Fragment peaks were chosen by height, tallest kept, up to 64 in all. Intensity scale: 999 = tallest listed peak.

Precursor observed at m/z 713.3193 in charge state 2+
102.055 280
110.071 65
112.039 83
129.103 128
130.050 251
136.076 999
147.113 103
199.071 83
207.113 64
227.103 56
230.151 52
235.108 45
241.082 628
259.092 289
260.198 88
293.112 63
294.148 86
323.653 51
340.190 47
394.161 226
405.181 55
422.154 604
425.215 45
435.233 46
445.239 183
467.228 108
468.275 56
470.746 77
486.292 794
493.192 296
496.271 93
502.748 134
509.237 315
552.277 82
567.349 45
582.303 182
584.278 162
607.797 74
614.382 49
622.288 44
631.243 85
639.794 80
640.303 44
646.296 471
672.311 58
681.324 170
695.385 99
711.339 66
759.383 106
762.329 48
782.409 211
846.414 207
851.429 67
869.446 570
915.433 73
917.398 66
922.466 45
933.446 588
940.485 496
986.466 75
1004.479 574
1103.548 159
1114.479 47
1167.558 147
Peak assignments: 147.113: y1, 294.148: y2, 509.237: y4, 646.296: y5, 759.383: y6, 846.414: y7, 933.446: y8, 467.228: y8++, 1004.479: y9, 502.748: y9++, 1167.558: y10, 584.278: y10++, 130.050: b1, 259.092: b2, 422.154: b3, 493.192: b4, 917.398: b8, 129.103: y1-H2O, 230.151: y2-CH4SO, 405.181: y3-NH3, 445.239: y4-CH4SO, 582.303: y5-CH4SO, 695.385: y6-CH4SO, 869.446: y8-CH4SO, 915.433: y8-H2O, 940.485: y9-CH4SO, 986.466: y9-H2O, 470.746: y9-CH4SO++, 1103.548: y10-CH4SO, 552.277: y10-CH4SO++, 639.794: y11-H2O++, 241.082: b2-H2O, 762.329: b7-H2O, 1114.479: b10-H2O, 102.055: a1, 394.161: a3, 681.324: p-CH4SO++, 207.113: internal-YA-CO, 235.108: internal-YA, 293.112: internal-EY, 425.215: internal-SSIH, 110.071: H immonium, 136.076: Y immonium
Peptide call: [Acetyl]-SEYASSIHSQM[Oxidation]K, 0.99
Modified residues: acetylation on the N-terminus and oxidation on M11
Formula: C59H92N16O23S
Intensity explained: 81%
Taxon: Saccharomyces cerevisiae
Observed mass: 1424.624 Da

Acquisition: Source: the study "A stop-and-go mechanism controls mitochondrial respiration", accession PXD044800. The origin of the sample is Saccharomyces cerevisiae. Sample conditions: material: mitochondria. Enzymatic digestion was performed using trypsin. The instrument was Orbitrap Exploris 480.